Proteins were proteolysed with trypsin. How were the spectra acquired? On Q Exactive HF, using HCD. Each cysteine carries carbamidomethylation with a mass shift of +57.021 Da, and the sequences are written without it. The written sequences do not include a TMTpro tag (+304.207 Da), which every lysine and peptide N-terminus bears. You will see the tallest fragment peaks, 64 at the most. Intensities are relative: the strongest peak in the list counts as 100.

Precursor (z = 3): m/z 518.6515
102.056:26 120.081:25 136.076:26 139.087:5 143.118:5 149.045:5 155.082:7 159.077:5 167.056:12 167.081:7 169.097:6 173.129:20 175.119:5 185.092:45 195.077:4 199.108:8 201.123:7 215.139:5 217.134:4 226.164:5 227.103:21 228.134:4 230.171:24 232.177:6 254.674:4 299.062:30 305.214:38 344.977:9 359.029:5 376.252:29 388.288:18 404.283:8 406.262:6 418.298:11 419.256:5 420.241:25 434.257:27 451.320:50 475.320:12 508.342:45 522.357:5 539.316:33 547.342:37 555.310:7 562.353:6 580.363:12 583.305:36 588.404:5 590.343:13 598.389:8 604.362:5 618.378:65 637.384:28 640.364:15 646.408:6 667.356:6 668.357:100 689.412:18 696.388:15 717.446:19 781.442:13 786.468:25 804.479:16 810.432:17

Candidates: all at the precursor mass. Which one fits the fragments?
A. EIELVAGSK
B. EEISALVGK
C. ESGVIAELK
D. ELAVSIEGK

D, i.e. ELAVSIEGK. b and y ions that find a matching peak: 4 for A, 5 for B, 3 for C and 11 for D.

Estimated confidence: 99%
Assignments: 102.056 = E immonium | 226.164 = y(1)^2+ | 254.674 = y(2)^2+ | 305.214 = tag ion | 406.262 = a(1) | 419.256 = y(5)^2+ | 434.257 = b(1) | 451.320 = y(1) | 508.342 = y(2) | 547.342 = b(2) | 618.378 = b(3) | 637.384 = y(3) | 717.446 = b(4) | 786.468 = b(5)-18 | 804.479 = b(5)